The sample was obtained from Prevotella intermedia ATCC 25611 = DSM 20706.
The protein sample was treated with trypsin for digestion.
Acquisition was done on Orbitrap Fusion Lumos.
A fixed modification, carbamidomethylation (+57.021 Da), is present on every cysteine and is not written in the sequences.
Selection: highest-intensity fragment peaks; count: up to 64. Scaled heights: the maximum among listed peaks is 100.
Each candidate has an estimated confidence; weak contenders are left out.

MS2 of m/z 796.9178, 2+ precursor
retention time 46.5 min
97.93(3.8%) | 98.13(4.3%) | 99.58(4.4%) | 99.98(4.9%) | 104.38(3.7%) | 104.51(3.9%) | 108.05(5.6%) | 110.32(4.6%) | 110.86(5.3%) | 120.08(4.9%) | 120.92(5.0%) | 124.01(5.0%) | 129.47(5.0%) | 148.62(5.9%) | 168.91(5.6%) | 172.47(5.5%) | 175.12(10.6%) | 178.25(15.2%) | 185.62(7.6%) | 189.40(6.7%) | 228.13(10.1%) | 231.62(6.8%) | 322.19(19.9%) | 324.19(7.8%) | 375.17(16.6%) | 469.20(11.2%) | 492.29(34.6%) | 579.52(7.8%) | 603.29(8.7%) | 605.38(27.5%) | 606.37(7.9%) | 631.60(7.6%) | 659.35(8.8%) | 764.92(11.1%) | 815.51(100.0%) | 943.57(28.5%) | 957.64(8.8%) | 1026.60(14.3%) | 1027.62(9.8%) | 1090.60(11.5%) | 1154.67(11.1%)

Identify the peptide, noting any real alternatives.
1. INM[Oxidation]QM[Oxidation]QPILGLFR [99%]

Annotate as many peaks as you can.
175.12 = y1, 322.19 = y2, 492.29 = y4, 605.38 = y5, 815.51 = y7, 943.57 = y8, 1090.60 = y9, 228.13 = b2, 375.17 = b3, 1026.60 = y9-CH4SO, 1154.67 = y10-CH4SO, 764.92 = precursor-CH4SO^2, 120.08 = Imm-F

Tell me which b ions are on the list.
b2 and b3.

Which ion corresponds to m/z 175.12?
mz=175.12; ion=y1; description=the last residue (R), charge 1+

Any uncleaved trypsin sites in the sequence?
There are none.

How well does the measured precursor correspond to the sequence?
The calculated m/z equals 796.9180; accordingly, the error equals -0.3 ppm.